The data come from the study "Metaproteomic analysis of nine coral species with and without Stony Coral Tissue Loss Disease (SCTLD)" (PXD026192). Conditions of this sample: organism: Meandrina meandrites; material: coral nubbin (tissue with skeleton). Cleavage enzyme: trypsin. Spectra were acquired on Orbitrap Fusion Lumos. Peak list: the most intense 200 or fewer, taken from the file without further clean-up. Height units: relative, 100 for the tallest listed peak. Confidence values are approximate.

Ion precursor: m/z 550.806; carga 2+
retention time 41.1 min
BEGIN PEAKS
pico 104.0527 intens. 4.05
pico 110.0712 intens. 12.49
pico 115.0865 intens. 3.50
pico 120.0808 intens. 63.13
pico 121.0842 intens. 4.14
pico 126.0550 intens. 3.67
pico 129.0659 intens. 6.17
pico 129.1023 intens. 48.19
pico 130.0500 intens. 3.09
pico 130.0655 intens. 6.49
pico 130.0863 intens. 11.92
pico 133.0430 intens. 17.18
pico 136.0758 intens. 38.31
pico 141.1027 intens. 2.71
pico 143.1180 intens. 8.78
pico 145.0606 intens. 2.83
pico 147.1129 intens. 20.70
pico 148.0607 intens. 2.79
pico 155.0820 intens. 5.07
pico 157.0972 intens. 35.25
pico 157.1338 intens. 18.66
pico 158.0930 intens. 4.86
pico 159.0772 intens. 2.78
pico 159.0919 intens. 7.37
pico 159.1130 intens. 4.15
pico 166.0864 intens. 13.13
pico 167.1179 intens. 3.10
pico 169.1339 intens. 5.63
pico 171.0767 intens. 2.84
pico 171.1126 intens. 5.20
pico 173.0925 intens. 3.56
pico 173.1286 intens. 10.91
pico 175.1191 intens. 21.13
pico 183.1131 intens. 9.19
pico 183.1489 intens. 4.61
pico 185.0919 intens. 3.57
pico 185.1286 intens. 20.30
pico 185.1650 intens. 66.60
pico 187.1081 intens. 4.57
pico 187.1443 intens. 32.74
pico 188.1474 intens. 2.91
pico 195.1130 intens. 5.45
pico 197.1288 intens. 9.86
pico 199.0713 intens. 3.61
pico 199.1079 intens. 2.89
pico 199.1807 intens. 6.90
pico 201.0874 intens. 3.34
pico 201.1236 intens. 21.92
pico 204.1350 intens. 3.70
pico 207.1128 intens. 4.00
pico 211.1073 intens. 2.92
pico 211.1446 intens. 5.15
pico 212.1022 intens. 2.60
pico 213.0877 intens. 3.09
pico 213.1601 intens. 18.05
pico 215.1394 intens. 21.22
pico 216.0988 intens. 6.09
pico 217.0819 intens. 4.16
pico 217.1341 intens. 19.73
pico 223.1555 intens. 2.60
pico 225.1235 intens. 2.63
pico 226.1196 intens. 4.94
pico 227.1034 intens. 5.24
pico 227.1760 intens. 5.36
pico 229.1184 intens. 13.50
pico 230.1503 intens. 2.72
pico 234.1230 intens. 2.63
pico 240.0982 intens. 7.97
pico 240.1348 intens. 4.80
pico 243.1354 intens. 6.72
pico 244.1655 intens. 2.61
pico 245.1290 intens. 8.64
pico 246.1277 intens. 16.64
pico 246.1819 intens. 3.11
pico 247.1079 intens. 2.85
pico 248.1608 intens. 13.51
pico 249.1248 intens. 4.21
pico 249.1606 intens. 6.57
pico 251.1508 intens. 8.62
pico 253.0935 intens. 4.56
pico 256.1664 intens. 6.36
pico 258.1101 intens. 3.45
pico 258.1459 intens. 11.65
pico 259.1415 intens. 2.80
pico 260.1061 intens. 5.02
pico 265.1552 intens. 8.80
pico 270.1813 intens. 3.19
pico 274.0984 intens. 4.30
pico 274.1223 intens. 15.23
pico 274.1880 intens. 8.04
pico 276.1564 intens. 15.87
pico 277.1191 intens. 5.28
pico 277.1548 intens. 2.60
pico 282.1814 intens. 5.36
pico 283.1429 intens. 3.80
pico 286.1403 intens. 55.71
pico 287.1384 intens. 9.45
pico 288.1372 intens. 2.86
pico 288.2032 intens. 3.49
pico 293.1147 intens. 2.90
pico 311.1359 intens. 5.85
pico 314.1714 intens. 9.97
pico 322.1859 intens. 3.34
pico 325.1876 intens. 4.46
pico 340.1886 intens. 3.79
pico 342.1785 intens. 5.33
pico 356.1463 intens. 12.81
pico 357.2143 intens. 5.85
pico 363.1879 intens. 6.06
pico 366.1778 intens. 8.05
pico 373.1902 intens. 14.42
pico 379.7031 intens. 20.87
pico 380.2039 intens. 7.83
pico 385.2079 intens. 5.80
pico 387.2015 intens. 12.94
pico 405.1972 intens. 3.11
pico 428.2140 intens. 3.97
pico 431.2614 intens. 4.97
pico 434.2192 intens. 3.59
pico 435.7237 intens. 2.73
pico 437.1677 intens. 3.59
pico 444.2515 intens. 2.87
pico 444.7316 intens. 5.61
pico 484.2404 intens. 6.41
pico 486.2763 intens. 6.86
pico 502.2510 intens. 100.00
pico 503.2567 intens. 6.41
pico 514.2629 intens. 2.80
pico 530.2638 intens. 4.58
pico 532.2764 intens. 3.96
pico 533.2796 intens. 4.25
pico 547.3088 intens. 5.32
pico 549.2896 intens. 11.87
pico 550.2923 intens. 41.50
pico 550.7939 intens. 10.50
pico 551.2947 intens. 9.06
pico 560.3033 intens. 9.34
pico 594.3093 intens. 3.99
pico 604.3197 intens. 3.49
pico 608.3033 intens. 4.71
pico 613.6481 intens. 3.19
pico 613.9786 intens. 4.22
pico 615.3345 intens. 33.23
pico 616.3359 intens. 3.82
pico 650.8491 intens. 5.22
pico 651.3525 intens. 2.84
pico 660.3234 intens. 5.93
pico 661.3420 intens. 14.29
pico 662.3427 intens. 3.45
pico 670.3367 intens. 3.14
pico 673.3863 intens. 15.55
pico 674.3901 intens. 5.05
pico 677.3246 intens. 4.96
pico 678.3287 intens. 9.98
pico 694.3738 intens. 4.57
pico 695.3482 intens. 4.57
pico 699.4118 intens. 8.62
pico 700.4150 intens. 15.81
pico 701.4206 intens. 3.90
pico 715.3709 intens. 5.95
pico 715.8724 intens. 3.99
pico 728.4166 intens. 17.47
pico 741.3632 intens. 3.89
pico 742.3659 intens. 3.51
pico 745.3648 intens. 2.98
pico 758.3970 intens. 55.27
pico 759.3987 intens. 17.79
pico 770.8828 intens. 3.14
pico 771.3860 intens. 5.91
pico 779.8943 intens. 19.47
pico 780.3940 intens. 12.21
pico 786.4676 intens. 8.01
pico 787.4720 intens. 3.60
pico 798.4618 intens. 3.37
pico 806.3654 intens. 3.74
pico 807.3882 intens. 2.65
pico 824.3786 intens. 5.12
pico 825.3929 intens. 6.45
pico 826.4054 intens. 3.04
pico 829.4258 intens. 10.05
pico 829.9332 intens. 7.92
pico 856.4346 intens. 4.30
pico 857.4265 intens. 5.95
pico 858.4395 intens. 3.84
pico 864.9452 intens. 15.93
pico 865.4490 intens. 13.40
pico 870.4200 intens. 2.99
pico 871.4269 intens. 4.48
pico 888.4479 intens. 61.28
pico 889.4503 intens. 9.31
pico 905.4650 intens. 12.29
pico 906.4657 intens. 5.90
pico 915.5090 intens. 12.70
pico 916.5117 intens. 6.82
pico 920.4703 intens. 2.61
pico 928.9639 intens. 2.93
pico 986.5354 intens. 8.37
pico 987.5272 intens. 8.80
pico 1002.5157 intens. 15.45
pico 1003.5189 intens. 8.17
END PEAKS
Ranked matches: {"LVC(cam)LLPEEK": "confident, 99%"}
Modifications: carbamidomethylation on C3 | Theoretical neutral mass: 1099.5947 Da | Bond coverage: 8 of 8 | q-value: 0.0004
Assigned peaks: 129.1023: y(1)-H2O | 130.0863: y(1)-NH3 | 133.0430: C(cam) immonium | 147.1129: y(1) | 185.1650: a(2) | 213.1601: b(2) | 258.1459: y(2)-H2O | 276.1564: y(2) | 340.1886: int. LPE | 356.1463: int. PEE | 373.1902: b(3) | 405.1972: y(3) | 435.7237: y(7)-H2O++ | 444.7316: y(7)++ | 484.2404: y(4)-H2O | 486.2763: b(4) | 502.2510: y(4) | 503.2567: y(4) isotope | 615.3345: y(5) | 616.3359: y(5) isotope | 728.4166: y(6) | 871.4269: y(7)-NH3 | 888.4479: y(7) | 889.4503: y(7) isotope | 987.5272: y(8)